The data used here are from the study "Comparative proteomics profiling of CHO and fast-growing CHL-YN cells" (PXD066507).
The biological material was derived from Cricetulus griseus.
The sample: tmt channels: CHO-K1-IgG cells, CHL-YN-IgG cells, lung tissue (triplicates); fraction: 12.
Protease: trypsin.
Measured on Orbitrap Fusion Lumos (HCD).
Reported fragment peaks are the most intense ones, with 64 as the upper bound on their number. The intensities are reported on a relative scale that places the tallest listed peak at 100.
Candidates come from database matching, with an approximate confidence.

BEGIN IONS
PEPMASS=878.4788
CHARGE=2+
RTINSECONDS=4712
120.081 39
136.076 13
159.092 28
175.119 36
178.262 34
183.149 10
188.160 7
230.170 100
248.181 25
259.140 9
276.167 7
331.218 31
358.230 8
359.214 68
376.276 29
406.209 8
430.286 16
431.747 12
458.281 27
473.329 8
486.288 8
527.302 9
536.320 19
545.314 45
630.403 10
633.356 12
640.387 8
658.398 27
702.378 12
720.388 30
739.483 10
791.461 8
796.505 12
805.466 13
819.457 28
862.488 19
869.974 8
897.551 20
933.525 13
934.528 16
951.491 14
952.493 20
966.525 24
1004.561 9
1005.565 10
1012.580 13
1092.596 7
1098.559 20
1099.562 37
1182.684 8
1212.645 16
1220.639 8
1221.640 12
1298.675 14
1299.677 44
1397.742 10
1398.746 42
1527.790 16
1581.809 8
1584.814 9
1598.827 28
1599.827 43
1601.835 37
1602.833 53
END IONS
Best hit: (+229.16)-EVSIFGAASELFTR (confidence 99%)
Mods: a TMT 6/10/11-plex tag on the N-terminus
Chemical formula: C77[13C]4H127N18[15N]O24
Theoretical neutral mass: 1754.9406 Da
Measured neutral mass: 1754.943 Da
Peak annotations:
175.119	y(1)+
276.167	y(2)+
536.320	y(4)+
951.491	y(9)+
1098.559	y(10)+
1298.675	y(12)+
1397.742	y(13)+
359.214	b(1)+
458.281	b(2)+
545.314	b(3)+
658.398	b(4)+
805.466	b(5)+
862.488	b(6)+
933.525	b(7)+
1004.561	b(8)+
1220.639	b(10)+
259.140	y(2)-NH3+
406.209	y(3)-NH3+
527.302	b(3)-H2O+
640.387	b(4)-H2O+
331.218	a(1)+
430.286	a(2)+
630.403	a(4)+
120.081	immonium F
230.170	intact tag
934.528	b(7)+ isotope
1005.565	b(8)+ isotope
1221.640	b(10)+ isotope